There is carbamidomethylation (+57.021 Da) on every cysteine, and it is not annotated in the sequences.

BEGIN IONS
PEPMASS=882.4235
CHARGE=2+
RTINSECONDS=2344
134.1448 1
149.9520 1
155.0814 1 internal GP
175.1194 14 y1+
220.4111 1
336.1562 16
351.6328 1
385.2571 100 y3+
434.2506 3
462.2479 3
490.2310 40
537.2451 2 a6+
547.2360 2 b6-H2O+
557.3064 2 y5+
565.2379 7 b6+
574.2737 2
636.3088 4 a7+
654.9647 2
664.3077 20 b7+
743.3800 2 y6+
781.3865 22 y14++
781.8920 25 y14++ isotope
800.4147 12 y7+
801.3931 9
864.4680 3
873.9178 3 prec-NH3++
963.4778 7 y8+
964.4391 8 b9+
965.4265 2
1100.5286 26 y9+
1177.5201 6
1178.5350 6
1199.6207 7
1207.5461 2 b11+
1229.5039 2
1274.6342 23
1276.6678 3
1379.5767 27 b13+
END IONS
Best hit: SDAGPHVHYGWGDPIR
Estimated probability: 0.90
Precursor error: +8.4 ppm
Taxon: Homo sapiens
Observed mass: 1762.832 Da
Residues the ladder does not order: S1-D2, A3-H6, G12-D13, P14-I15

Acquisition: Sample source (organism): Homo sapiens. Fragmentation was carried out by HCD.